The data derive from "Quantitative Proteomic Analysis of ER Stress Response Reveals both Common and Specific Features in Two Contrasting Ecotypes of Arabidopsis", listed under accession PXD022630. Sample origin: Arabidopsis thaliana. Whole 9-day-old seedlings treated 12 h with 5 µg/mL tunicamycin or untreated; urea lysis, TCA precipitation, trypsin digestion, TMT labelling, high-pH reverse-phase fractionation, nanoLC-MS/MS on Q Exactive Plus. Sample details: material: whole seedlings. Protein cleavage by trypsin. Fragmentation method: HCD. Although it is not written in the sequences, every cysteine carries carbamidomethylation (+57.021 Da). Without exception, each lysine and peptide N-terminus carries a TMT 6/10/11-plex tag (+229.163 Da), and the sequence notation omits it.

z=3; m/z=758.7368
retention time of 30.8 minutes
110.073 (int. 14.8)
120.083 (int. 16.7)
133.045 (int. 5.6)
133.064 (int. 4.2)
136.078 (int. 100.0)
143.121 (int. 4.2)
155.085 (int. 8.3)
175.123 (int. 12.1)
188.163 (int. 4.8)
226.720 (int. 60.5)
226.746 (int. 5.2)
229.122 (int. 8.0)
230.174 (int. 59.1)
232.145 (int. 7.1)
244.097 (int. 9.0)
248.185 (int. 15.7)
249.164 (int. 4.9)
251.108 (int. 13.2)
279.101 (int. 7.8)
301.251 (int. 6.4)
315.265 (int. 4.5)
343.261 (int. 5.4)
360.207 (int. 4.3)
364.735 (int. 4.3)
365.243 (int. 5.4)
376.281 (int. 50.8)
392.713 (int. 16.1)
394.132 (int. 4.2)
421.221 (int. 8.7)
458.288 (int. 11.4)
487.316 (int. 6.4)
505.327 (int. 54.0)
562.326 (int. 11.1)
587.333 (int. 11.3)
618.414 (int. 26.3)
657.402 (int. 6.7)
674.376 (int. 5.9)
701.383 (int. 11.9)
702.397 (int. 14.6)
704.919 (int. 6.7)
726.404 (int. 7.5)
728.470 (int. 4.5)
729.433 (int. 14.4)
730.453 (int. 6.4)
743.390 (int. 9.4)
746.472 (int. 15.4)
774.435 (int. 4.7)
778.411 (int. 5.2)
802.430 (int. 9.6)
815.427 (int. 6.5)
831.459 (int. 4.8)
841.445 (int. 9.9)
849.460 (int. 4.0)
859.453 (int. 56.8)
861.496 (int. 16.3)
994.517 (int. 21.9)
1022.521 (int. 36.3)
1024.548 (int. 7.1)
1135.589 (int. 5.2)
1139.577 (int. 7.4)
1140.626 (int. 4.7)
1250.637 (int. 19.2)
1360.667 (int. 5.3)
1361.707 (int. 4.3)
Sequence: LDENTGYIDYDQLEK (prob. 99%)
Modified residues: only the fixed ones
Theoretical neutral mass: 2273.1469 Da
Error: +18.3 ppm
Explained intensity: 68%
Cleavages seen: 14 of 14
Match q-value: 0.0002
Precursor neutral mass: 2273.189 Da
Residues the ladder does not order: none
Ion assignments: {"136.078": "imm(Y)", "229.122": "internal ID", "230.174": "whole tag", "244.097": "internal EN", "251.108": "internal DY-CO", "279.101": "internal DY", "315.265": "a1", "343.261": "b1", "364.735": "y4-H2O++", "376.281": "y1", "394.132": "internal DYD", "458.288": "b2", "487.316": "y2-H2O", "505.327": "y2", "587.333": "b3", "618.414": "y3", "701.383": "b4", "728.470": "y4-H2O", "729.433": "y4-NH3", "746.472": "y4", "774.435": "a5", "778.411": "y11-H2O++", "802.430": "b5", "831.459": "a6", "841.445": "b6-H2O", "859.453": "b6", "861.496": "y5", "994.517": "a7", "1022.521": "b7", "1024.548": "y6", "1135.589": "b8", "1139.577": "y7", "1250.637": "b9"}